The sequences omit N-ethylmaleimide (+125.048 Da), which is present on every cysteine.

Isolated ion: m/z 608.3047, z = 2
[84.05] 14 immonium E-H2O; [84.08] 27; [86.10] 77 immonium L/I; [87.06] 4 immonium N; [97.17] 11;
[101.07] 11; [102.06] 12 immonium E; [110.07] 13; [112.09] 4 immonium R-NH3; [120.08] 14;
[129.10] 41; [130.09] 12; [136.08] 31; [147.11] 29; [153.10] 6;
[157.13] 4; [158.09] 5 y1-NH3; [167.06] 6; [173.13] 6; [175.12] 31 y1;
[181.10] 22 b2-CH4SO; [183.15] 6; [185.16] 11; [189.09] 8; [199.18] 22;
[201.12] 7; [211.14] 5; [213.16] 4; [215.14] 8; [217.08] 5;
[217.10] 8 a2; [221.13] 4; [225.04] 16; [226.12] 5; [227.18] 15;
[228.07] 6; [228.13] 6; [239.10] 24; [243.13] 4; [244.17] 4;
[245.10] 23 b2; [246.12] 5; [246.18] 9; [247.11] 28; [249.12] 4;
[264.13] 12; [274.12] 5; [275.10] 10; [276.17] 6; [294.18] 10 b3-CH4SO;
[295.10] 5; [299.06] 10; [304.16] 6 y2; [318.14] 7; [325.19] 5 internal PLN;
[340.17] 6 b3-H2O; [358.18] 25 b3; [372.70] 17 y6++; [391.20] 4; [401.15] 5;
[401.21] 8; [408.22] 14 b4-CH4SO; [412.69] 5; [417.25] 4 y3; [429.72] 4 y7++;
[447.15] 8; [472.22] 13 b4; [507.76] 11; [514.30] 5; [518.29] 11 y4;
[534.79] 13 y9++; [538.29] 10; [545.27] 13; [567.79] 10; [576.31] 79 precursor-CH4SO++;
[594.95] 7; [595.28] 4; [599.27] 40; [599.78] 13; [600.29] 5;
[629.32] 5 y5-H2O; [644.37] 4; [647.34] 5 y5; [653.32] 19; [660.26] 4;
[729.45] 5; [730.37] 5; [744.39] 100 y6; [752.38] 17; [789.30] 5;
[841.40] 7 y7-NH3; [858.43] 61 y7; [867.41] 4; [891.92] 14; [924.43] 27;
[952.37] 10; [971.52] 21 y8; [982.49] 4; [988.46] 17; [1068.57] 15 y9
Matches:
1) M(ox)PLNPETLER (prob. 99%)
Modifications: oxidation on M1; Chemical formula: C51H86N14O18S; Error: -1.4 ppm; Share of listed intensity explained: 45%; Cleavages seen: 9 of 9; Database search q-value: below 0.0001; Protein match: RE14391p (Sec63, Q9VS57); Location: 314-323; Measured neutral mass: 1214.595 Da; Residues the ladder does not order: none
Looks chimeric with: ILEETDIPER [z=2] - 227.18 [b2], 401.21 [y3], 514.30 [y4], 730.37 [y6], 988.46 [y8]

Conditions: Sample source (organism): Drosophila melanogaster. Recorded for this sample: strain: S2R+; material: cells; genotype: control knockdown (lacZ dsRNA). Proteins were subjected to digestion with trypsin. Tandem mass spectra were obtained on Q Exactive Plus by means of HCD fragmentation.